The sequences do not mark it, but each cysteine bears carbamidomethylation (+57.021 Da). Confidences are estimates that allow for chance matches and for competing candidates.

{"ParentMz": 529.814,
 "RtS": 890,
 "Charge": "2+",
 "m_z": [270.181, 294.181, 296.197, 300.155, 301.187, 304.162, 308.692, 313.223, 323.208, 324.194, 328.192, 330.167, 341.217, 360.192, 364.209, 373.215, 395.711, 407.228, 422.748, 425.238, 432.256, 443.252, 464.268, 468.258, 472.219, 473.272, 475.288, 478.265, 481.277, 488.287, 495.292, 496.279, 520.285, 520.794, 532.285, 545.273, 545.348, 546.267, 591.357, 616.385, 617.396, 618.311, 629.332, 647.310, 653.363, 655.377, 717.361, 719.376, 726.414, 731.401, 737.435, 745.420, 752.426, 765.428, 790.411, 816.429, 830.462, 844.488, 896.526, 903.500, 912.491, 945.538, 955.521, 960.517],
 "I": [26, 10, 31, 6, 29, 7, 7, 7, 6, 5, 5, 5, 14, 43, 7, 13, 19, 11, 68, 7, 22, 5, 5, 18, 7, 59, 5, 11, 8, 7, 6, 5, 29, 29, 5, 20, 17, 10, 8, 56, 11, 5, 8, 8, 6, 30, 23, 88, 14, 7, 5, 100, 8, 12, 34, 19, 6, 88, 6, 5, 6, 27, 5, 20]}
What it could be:
#1 LTVEALKER (99%)
Elemental formula: C46H83N13O15; Matched intensity: 45%; Bonds covered: 7 of 8; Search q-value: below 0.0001; Order taken from the database: E8-R9
Assignments: 745.420 y6, 844.488 y7, 422.748 y7 2+, 473.272 y8 2+, 616.385 y5, 296.197 b3-H2O, 945.538 y8, 432.256 y3, 545.348 y4, 373.215 y6 2+, 425.238 b4-H2O, 308.692 y5 2+, 304.162 y2, 364.209 y6-H2O 2+, 313.223 int. ALK, 300.155 int. VEA, 496.279 b5-H2O, 464.268 y8-H2O 2+, 330.167 int. TVE, 443.252 b4
Further peaks fit a co-eluting peptide: VGIAPM[Oxidation]GAVTK, 2+, precursor 530.30. Ions: 270.181 b3, 341.217 b4, 475.288 y5, 719.376 y7, 790.411 y8, 903.500 y9, 960.517 y10

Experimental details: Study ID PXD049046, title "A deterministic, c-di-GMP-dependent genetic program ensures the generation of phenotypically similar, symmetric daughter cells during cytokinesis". Organism: Myxococcus xanthus. enzyme=trypsin. For these measurements the instrument was Orbitrap Exploris 480 and fragmentation was done by HCD.